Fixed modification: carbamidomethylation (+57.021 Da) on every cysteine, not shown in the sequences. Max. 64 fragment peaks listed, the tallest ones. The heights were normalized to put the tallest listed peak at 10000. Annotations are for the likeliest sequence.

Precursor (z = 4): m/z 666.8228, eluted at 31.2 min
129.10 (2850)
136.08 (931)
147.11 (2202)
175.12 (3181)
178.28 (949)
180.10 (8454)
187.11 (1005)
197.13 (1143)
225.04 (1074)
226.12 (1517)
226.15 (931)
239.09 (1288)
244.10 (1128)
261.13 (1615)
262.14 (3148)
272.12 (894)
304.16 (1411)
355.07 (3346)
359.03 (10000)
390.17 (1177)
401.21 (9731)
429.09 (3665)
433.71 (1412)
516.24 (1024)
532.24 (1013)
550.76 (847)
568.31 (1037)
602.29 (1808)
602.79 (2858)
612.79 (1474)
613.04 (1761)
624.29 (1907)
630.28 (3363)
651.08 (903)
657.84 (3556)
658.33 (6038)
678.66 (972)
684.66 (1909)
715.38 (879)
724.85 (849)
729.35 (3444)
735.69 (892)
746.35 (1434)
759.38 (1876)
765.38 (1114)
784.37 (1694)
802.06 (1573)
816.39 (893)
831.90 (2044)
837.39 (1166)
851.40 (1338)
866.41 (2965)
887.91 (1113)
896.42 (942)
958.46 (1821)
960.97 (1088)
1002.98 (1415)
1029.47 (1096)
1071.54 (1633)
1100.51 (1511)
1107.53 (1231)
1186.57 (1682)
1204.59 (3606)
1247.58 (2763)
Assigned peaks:
y1 +R	175.12
y2 +E	304.16
y3 +P	401.21
y4 +D	516.24
y5 +N	630.28
y6 +V	729.35
y7 +H	866.41
y7²⁺	433.71
y8 +Y	1029.47
y9 +A	1100.51
y9²⁺	550.76
y10 +F	1247.58
y10²⁺	624.29
y15²⁺	831.90
y16²⁺ +E	896.42
y18³⁺ +NK	678.66
y22³⁺	802.06
b2 +LM[+15.9949]	261.13
b3 +E	390.17
b5 +AA	532.24
b2-CH4SO	197.13
int EAA	272.12
immonium Y	136.08
Peptide: LM[+15.9949]EAAVNKESGATVFAYHVNDPER
Estimated confidence: 99%
Alternatives: nothing close
Mods: oxidation on M2 | Elemental formula: C115H178N32O39S | Calculated mass: 2663.2650 Da | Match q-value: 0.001 | Protein: Glucose-1-phosphate thymidylyltransferase 1 (rfbA, P37744) | Protein positions: 122-145 | Species: Escherichia coli | Order taken from the database: L1-M2, N7-K8, S10-V14

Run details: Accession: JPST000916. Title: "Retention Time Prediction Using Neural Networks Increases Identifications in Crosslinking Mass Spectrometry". The analysed material came from Escherichia coli. The sample: material: Fanconi anaemia monoubiquitin ligase complex; extract: SCX fractionation; fraction: SCX 17. The digest was prepared with trypsin. For these measurements the instrument was Q Exactive.